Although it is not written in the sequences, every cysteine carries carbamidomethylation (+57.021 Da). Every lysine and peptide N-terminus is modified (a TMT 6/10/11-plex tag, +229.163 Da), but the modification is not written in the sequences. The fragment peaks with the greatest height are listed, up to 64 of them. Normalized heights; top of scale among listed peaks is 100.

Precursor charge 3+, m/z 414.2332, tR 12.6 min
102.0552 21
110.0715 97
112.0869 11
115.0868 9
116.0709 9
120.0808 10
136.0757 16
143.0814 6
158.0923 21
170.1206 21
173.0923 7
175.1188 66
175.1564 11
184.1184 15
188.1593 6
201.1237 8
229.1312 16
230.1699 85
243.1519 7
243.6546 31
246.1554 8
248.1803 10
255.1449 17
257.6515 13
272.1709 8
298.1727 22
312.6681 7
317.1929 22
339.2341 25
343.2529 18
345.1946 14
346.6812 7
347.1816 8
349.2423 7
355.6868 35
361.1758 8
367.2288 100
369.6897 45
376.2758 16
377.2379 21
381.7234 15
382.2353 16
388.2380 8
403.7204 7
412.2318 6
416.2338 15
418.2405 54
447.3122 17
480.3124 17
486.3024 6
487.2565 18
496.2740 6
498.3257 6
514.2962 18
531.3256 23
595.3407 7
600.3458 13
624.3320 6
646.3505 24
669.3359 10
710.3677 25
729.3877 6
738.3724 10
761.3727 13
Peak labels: 175.1188 y1 +R, 246.1554 y2 +A, 317.1929 y3 +A, 418.2405 y4 +T, 531.3256 y5 +I, 646.3505 y6 +D, 761.3727 y7 +N[Deamidated], 367.2288 b1 +H, 184.1184 b1++, 480.3124 b2 +L, 595.3407 b3 +N[Deamidated], 298.1727 b3++, 710.3677 b4 +D, 355.6868 b4++, 412.2318 b5++ +I, 158.0923 y1-NH3, 229.1312 y2-NH3, 514.2962 y5-NH3, 257.6515 y5-NH3++, 346.6812 b4-H2O++, 403.7204 b5-NH3++, 339.2341 a1, 115.0868 int. AA-CO, 143.0814 int. AA, 173.0923 int. TA, 110.0715 imm. H, 112.0869 imm. R-NH3, 230.1699 cleaved tag
Proposed sequence: HLN[Deamidated]DITAAR (prob. 99%)
Elemental formula: C50[13C]4H90N15[15N]O17 | Mass error: +0.3 ppm | Bond coverage: 8 of 8 | Neutral mass: 1239.678 Da

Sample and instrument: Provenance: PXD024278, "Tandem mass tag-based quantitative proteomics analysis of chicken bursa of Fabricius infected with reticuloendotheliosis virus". Sampled organism(s): Gallus gallus. Sample conditions: strain: specific-pathogen-free chicken; material: bursa of Fabricius; fraction: 5. Protein digestion was performed with trypsin. Acquisition: HCD on Q Exactive Plus.